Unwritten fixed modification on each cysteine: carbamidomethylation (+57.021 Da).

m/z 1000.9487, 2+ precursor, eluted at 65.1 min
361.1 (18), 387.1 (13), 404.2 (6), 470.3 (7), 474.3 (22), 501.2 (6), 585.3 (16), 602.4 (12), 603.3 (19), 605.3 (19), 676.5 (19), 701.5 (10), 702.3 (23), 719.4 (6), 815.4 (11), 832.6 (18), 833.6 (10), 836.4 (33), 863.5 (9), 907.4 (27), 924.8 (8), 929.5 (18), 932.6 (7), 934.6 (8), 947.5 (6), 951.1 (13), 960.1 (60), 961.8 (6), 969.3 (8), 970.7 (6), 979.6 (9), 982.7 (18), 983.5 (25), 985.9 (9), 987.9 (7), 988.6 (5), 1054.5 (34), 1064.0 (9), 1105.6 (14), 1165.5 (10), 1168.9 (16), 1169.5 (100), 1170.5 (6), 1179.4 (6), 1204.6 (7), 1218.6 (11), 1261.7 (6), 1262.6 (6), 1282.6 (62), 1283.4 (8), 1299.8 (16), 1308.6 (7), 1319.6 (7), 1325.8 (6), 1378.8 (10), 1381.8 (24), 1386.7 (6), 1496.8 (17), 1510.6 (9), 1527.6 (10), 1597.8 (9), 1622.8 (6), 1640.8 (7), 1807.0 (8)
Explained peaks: 361.1 [y3 +GER]; 474.3 [y4 +L]; 605.3 [y5 +M]; 676.5 [y6 +A]; 836.4 [y7 +C]; 907.4 [y8 +A]; 1054.5 [y9 +M(ox)]; 1169.5 [y10 +D]; 585.3 [y10^2]; 1282.6 [y11 +I]; 1381.8 [y12 +V]; 1496.8 [y13 +D]; 1597.8 [y14 +T]; 863.5 [y15^2 +Q]; 404.2 [b3 +QFQ]; 719.4 [b6 +TDV]; 832.6 [b7 +I]; 947.5 [b8 +D]; 1165.5 [b10 +M(ox)A]; 1527.6 [b13 +CAM]; 1640.8 [b14 +L]; 387.1 [b3-17]; 602.4 [b5-18]; 603.3 [b5-17]; 701.5 [b6-18]; 702.3 [b6-17]; 815.4 [b7-17]; 929.5 [b8-18]; 1308.6 [b11-17]; 1510.6 [b13-17]; 1622.8 [b14-18]; 833.6 [b7 isotope]; 1170.5 [y10 isotope]; 1283.4 [y11 isotope]
Best match: QFQTDVIDM(ox)ACAMLGER 99%
PTMs: oxidation on M9
Elemental formula: C82H133N23O29S3
Bonds covered: 13 of 16
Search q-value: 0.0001
Protein: KOW domain-containing protein (Tb03.30P12.320, Q57ZE0)
Taxon: Trypanosoma brucei
Neutral mass: 1999.883 Da
Stretches of unproven order: Q1-F2, G15-R17

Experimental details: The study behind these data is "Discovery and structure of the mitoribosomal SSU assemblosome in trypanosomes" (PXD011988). Sample from Trypanosoma brucei brucei TREU927. The proteins underwent trypsin digestion. Data were collected on LTQ Orbitrap Elite. Fragment m/z values are accurate only to about 0.5.